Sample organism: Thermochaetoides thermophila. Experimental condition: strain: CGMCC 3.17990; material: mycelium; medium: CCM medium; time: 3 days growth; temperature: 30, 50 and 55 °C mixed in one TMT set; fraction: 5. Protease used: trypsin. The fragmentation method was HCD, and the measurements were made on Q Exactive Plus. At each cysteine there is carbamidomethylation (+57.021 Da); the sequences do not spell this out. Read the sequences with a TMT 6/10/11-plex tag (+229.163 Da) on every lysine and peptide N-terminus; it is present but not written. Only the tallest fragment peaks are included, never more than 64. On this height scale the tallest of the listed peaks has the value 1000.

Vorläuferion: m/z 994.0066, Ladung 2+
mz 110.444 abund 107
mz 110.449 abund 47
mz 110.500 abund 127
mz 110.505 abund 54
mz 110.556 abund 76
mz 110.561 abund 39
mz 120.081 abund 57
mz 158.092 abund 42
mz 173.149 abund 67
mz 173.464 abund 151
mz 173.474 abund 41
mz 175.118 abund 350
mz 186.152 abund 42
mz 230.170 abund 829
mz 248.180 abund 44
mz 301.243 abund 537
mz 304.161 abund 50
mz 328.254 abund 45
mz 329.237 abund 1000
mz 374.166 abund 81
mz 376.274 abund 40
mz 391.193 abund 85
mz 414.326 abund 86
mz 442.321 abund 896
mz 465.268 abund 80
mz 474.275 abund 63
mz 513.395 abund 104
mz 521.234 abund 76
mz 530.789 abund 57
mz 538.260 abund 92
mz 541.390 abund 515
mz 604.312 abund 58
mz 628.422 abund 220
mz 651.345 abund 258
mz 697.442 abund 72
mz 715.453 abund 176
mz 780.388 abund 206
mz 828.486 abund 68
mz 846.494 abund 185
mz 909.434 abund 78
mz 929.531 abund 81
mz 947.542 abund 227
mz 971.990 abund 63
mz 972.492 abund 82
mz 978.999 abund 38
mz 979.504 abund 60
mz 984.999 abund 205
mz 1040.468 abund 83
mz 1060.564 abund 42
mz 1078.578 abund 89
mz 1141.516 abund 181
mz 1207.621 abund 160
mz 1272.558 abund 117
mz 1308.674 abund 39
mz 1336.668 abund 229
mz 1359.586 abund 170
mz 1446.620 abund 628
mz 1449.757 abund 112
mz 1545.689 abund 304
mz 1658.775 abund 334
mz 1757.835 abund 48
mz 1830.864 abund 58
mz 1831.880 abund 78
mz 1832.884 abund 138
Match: VLVSSMTMEEIFSER (99%)
Modified residues: only the fixed ones; Molecular formula: C83[13C]4H144N19[15N]O28S2; Mass error: -0.9 ppm; Intensity explained: 84%; Source protein: Band 7 domain-containing protein (CTHT_0019930, G0S372); Organism: Chaetomium thermophilum; Observed mass: 1985.999 Da
Interpreted peaks: 175.118 y1 +R; 304.161 y2 +E; 391.193 y3 +S; 538.260 y4 +F; 651.345 y5 +I; 780.388 y6 +E; 909.434 y7 +E; 1040.468 y8 +M; 1141.516 y9 +T; 1272.558 y10 +M; 1359.586 y11 +S; 1446.620 y12 +S; 1545.689 y13 +V; 1658.775 y14 +L; 329.237 b1 +V; 442.321 b2 +L; 541.390 b3 +V; 628.422 b4 +S; 715.453 b5 +S; 846.494 b6 +M; 947.542 b7 +T; 1078.578 b8 +M; 1207.621 b9 +E; 1336.668 b10 +E; 1449.757 b11 +I; 158.092 y1-17; 374.166 y3-17; 521.234 y4-17; 697.442 b5-18; 828.486 b6-18; 929.531 b7-18; 1060.564 b8-18; 301.243 a1; 414.326 a2; 513.395 a3; 1308.674 a10; 984.999 precursor-18^2; 120.081 F immonium; 230.170 cleaved tag